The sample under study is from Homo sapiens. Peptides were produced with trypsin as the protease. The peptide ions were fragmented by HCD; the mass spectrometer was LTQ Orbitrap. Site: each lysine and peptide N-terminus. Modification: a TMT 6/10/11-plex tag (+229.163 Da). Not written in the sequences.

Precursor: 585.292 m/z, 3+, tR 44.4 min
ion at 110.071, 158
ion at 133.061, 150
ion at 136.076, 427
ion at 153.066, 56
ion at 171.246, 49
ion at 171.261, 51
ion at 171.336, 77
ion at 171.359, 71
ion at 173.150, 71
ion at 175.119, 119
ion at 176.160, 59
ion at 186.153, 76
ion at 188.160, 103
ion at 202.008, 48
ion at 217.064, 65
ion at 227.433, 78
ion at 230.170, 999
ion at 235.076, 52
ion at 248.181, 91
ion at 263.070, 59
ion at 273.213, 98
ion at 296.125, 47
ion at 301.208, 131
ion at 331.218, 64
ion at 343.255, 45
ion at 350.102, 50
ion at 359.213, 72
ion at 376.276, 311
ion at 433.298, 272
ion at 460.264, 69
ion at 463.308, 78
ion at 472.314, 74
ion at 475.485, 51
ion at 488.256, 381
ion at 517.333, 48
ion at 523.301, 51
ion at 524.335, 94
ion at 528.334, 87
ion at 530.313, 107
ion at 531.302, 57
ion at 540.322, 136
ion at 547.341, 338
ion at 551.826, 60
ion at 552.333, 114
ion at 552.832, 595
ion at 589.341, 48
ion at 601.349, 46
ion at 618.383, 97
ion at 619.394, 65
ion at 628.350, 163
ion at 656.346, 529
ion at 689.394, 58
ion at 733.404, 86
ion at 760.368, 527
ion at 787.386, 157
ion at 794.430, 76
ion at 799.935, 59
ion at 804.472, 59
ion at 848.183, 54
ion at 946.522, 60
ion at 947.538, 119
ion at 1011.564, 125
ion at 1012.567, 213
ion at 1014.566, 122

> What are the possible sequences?
EEPAMSM[+15.9949]DANGK (confidence 98%)

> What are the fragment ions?
intact tag	230.17
a1	331.22
internal SM[+15.9949]D	350.10
b1	359.21
y1	376.28
y2	433.30
a2	460.26
b2	488.26
y3-NH3	530.31
y3	547.34
y4-NH3	601.35
y4	618.38
a4	628.35
b4	656.35
y5	733.40
b5	787.39